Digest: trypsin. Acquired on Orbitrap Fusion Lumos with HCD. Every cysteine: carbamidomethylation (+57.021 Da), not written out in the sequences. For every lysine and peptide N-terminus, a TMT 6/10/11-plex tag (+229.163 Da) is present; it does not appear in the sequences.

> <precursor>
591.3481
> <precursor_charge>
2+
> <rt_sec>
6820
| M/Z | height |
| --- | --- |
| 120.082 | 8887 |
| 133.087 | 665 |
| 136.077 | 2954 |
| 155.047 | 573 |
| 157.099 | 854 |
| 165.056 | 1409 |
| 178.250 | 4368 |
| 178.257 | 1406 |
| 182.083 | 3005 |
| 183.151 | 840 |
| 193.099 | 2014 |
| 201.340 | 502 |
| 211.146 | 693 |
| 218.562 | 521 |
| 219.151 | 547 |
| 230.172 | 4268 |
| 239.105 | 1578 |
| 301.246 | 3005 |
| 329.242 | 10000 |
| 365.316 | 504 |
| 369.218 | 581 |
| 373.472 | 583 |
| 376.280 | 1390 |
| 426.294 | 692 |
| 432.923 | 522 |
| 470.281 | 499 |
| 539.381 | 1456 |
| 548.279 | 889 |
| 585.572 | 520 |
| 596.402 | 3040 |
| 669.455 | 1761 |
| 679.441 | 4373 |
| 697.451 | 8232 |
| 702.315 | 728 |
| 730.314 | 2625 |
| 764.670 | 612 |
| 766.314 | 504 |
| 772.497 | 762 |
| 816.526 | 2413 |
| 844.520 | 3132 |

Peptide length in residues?
A total of 9 residues.

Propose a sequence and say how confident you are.
VPIGTFVGY, confident

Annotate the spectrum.
y1 182.083 | y2 239.105 | b1 329.242 | b2 426.294 | b3 539.381 | b4 596.402 | b5 697.451 | b6 844.520 | b5-H2O 679.441 | a1 301.246 | a5 669.455 | a6 816.526 | internal-VG 157.099 | internal-PI-CO 183.151 | internal-PI 211.146 | internal-PIGT 369.218 | imm(F) 120.082 | imm(Y) 136.077 | tag ion 230.172